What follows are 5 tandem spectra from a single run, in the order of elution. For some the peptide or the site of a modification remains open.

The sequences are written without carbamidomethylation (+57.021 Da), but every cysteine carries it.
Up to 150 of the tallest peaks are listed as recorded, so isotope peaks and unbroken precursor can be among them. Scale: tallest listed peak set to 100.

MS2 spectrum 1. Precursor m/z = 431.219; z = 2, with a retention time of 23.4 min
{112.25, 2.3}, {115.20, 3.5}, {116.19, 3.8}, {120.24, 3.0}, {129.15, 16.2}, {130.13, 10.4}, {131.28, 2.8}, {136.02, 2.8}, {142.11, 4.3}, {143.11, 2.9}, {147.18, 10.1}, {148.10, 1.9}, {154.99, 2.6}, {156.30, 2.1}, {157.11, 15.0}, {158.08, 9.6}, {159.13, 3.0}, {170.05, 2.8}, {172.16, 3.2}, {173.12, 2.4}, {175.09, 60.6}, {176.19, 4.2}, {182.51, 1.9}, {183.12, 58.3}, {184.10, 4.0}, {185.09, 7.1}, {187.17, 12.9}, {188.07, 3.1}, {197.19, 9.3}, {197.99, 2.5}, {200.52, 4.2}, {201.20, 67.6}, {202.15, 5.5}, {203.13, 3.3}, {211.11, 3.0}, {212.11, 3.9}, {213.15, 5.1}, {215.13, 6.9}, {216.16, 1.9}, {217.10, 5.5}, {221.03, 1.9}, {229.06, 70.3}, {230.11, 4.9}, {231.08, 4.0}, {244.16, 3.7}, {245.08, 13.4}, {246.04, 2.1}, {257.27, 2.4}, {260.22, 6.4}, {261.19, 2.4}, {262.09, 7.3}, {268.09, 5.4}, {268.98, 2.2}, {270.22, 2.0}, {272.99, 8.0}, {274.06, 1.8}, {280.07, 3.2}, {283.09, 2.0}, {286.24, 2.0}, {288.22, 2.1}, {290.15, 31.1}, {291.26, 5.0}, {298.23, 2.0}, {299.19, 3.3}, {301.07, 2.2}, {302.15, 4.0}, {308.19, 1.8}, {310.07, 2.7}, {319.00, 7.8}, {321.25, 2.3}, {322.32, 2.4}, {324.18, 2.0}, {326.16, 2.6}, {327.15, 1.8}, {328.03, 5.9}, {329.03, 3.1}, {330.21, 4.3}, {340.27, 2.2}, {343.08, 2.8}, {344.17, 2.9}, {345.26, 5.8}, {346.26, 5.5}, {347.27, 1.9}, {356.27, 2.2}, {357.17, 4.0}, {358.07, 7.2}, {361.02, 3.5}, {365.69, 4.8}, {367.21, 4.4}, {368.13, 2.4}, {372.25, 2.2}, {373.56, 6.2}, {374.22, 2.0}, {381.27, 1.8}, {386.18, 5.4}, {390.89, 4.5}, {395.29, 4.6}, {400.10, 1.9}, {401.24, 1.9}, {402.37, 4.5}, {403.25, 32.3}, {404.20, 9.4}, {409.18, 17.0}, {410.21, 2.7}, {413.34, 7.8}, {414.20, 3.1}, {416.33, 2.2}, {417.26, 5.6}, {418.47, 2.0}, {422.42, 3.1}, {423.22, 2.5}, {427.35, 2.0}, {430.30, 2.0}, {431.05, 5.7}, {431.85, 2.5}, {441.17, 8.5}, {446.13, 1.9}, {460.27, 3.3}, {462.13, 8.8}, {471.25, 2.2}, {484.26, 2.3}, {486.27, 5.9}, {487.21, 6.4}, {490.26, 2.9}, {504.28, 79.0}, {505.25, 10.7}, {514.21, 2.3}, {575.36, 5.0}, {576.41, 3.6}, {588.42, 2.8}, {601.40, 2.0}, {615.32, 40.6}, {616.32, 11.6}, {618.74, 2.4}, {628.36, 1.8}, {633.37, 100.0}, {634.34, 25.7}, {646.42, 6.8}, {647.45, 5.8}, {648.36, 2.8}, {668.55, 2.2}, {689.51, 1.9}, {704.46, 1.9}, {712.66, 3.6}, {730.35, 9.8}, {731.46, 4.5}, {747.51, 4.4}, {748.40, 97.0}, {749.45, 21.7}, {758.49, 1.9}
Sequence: LDETIDR
Assignment confidence: 0.99
Runners-up: none
Formula: C35H60N10O15 | Bonds covered: 6 of 6 | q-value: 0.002 | Protein match: DUF3618 domain-containing protein (BK022_06145, A0A1S1PBI9) | Position in protein: 19-25
Peak labels: {"175.09": "y1+", "290.15": "y2+", "403.25": "y3+", "504.28": "y4+", "633.37": "y5+", "748.40": "y6+", "229.06": "b2+", "157.11": "y1-H2O+", "486.27": "y4-H2O+", "730.35": "y6-H2O+", "211.11": "b2-H2O+", "441.17": "b4-H2O+", "201.20": "a2+", "330.21": "a3+", "404.20": "y3+ isotope", "505.25": "y4+ isotope", "634.34": "y5+ isotope", "731.46": "y6-H2O+ isotope", "749.45": "y6+ isotope"}

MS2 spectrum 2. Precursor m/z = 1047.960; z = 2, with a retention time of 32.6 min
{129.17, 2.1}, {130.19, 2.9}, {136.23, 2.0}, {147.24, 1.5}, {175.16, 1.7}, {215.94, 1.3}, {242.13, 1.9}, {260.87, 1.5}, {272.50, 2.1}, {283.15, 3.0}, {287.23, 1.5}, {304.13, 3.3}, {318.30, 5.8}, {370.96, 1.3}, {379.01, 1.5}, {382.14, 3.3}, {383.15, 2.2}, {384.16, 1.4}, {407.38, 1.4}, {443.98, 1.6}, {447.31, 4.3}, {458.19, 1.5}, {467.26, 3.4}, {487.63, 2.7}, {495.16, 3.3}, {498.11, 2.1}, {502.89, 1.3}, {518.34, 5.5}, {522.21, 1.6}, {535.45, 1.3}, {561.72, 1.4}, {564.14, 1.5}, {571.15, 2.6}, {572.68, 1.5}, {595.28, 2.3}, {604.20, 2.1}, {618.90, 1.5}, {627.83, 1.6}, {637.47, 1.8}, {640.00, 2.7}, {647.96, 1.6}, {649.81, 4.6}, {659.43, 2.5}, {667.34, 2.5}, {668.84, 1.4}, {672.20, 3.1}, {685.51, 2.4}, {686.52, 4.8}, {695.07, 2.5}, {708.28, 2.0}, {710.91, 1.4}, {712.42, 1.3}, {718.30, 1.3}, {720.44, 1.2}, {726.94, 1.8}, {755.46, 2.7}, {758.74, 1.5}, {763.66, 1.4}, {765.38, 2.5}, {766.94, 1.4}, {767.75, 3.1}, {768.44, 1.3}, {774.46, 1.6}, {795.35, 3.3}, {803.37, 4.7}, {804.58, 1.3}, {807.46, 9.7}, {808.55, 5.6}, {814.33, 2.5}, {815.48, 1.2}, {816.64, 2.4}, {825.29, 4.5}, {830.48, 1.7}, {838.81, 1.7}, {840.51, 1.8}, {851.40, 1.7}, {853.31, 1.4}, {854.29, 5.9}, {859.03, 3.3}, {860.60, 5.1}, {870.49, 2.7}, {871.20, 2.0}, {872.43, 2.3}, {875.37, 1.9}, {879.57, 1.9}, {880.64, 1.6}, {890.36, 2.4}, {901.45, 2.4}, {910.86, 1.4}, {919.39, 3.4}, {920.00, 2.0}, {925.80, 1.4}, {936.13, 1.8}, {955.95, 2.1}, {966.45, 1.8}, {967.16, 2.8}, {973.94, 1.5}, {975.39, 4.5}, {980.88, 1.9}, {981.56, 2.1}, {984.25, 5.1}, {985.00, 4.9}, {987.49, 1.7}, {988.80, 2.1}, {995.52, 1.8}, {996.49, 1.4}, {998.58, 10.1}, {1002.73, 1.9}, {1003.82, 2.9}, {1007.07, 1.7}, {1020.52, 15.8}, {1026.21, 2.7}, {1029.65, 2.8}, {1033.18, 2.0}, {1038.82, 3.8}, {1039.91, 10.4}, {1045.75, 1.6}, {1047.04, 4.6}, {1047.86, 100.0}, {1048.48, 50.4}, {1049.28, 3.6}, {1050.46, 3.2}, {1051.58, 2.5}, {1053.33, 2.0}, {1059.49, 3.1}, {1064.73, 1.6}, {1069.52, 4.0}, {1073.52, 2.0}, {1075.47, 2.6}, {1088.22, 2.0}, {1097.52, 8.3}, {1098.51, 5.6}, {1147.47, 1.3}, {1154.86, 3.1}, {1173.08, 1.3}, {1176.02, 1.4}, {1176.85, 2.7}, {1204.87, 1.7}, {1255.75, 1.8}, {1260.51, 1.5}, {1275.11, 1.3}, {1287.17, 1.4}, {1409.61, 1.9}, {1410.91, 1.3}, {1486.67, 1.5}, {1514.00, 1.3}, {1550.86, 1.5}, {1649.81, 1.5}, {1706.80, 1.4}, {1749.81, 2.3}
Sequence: not identified

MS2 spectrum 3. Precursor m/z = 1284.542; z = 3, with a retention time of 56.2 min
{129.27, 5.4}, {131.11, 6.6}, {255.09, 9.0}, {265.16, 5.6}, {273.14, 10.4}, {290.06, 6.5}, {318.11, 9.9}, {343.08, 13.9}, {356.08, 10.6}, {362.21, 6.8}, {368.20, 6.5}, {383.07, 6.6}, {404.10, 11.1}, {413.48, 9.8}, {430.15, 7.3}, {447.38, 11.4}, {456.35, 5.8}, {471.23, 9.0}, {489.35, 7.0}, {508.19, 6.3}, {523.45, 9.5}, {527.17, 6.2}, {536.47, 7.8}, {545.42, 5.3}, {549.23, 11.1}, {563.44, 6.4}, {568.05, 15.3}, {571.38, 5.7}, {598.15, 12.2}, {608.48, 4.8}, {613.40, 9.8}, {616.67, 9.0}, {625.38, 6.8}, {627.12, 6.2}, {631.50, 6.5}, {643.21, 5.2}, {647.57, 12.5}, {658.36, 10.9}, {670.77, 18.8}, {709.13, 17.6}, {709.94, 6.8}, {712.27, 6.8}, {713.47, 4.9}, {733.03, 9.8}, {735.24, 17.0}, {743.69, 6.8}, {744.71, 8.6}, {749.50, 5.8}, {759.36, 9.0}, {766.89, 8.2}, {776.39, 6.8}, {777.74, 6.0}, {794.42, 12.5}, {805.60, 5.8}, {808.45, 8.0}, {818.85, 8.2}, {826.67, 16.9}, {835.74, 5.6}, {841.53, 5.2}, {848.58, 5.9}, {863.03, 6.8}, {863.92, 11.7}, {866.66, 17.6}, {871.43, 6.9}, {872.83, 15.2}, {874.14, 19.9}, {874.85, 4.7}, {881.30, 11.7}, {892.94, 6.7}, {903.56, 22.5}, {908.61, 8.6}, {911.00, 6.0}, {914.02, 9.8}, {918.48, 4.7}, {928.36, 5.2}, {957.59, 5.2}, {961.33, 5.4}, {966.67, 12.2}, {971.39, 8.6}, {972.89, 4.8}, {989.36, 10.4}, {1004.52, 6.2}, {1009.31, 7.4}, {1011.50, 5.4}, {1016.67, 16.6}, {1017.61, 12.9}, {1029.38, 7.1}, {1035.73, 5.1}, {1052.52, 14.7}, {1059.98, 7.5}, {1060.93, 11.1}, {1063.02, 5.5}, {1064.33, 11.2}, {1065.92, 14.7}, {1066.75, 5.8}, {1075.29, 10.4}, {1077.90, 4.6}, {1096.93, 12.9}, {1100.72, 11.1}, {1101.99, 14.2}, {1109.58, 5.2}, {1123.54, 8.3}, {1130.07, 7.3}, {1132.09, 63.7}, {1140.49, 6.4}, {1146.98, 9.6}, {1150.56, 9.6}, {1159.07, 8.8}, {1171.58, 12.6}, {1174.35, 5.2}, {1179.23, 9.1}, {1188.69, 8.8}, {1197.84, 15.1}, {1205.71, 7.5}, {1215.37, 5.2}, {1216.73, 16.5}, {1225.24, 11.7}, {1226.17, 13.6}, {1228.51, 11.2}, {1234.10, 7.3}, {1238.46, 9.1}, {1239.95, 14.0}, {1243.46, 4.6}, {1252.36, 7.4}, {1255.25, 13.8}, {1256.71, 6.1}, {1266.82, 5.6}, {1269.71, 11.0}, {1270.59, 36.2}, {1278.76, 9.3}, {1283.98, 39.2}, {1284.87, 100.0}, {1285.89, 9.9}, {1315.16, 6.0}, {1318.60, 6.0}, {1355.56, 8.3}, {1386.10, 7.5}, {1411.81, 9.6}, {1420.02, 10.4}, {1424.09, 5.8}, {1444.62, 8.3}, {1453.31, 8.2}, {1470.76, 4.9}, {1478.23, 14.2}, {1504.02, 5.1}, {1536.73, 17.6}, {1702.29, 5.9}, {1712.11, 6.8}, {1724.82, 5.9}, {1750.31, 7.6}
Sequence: unknown

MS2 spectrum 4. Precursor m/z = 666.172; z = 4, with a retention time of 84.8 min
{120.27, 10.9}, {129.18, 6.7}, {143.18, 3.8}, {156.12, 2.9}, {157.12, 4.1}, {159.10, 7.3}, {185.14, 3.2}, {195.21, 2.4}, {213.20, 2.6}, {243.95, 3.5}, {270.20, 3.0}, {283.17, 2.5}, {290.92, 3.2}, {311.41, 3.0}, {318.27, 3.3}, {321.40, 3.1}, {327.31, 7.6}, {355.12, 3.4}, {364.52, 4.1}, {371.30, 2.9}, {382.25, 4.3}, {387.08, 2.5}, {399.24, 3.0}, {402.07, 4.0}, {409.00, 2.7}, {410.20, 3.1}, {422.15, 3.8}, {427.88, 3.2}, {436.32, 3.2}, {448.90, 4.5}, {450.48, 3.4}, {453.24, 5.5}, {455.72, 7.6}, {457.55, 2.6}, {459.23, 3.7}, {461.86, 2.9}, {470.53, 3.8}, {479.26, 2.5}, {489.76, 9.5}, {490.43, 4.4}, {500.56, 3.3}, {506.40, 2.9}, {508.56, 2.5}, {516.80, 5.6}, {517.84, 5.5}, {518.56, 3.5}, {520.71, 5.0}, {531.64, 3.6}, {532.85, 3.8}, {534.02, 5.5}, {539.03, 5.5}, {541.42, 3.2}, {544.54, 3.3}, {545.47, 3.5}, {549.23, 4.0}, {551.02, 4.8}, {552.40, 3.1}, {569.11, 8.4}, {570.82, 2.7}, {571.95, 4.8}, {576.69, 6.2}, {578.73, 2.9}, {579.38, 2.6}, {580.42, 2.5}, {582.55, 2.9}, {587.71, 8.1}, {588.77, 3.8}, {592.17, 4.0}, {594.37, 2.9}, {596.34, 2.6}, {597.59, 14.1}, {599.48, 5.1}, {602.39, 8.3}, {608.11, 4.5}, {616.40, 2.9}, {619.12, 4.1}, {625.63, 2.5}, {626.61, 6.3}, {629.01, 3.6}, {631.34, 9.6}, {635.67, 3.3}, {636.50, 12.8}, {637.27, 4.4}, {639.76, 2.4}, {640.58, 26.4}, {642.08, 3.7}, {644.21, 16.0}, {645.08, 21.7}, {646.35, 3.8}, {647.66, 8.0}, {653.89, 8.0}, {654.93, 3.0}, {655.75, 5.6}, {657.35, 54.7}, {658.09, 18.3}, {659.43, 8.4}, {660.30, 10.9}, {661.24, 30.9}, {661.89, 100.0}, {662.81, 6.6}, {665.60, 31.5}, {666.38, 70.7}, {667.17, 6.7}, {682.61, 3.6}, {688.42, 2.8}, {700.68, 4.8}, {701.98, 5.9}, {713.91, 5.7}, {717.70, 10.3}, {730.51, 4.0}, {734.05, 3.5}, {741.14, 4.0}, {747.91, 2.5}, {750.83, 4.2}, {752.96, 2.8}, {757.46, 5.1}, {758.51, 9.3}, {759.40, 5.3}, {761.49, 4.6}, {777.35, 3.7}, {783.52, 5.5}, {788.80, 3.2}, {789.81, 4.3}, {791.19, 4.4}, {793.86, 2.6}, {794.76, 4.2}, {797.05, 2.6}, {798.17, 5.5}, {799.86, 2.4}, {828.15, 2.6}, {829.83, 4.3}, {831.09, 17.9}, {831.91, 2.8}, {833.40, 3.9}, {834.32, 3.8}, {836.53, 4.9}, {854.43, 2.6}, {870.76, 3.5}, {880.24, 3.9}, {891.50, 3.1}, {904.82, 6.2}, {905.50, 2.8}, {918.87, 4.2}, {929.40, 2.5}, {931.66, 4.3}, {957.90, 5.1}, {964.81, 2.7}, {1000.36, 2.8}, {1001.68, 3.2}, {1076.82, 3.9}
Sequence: none found

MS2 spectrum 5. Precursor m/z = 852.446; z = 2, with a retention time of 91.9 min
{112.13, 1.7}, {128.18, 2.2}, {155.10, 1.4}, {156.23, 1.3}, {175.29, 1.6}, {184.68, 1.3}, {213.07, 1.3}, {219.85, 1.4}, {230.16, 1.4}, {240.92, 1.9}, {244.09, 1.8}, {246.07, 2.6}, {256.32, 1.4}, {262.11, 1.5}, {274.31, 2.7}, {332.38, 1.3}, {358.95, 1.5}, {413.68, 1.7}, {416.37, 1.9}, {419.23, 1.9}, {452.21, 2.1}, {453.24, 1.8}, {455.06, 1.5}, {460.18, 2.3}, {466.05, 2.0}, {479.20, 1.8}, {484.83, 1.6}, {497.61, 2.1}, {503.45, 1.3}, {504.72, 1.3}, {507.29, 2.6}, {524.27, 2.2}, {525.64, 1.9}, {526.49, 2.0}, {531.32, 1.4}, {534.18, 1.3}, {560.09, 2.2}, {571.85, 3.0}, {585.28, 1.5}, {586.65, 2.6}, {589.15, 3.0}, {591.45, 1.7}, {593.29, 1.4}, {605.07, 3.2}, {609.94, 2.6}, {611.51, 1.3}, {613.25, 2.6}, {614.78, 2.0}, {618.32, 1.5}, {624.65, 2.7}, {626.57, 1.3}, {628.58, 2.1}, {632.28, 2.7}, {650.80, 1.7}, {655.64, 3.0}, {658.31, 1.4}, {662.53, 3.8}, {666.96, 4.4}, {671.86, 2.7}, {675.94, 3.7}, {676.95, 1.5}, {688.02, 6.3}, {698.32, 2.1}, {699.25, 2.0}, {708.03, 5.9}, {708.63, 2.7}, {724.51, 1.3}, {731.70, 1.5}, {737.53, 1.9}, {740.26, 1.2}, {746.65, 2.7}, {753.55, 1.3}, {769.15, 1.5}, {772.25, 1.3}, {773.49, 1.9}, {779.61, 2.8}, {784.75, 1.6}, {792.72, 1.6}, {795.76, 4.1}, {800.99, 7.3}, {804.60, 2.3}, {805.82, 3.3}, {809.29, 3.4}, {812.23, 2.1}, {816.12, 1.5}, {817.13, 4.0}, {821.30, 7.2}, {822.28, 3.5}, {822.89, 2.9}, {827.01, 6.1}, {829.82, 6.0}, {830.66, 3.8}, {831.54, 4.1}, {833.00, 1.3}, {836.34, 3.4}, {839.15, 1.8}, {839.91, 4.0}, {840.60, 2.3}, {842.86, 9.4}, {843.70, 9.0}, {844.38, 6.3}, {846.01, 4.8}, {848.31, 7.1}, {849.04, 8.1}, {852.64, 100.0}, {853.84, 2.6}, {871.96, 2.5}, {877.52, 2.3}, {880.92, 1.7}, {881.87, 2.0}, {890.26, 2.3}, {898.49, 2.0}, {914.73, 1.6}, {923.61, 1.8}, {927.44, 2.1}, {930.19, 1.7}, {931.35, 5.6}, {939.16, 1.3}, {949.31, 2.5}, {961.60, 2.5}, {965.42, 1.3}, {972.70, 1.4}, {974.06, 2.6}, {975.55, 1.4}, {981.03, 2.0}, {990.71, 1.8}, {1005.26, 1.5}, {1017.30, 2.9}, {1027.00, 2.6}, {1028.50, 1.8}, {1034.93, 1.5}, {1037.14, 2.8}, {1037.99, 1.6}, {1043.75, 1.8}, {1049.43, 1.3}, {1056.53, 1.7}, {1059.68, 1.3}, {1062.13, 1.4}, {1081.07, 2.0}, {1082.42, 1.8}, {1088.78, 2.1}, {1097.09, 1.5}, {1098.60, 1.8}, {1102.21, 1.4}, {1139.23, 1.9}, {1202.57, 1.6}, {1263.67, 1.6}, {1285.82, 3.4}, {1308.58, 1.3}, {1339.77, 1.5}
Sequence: none found

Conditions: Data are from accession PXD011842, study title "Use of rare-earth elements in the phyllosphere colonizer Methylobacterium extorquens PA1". The sample under study is from Methylorubrum extorquens PA1. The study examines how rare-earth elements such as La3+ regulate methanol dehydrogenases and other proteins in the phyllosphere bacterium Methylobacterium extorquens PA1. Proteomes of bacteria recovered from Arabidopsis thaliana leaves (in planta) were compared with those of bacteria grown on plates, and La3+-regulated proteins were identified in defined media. Conditions of this sample: strain: PA1; material: bacterial cells; setting: in planta (Arabidopsis thaliana phyllosphere). Enzyme: trypsin. Spectra were acquired by HCD fragmentation; the instrument was Orbitrap Fusion. MS2 resolution: low (0.5 m/z tolerance).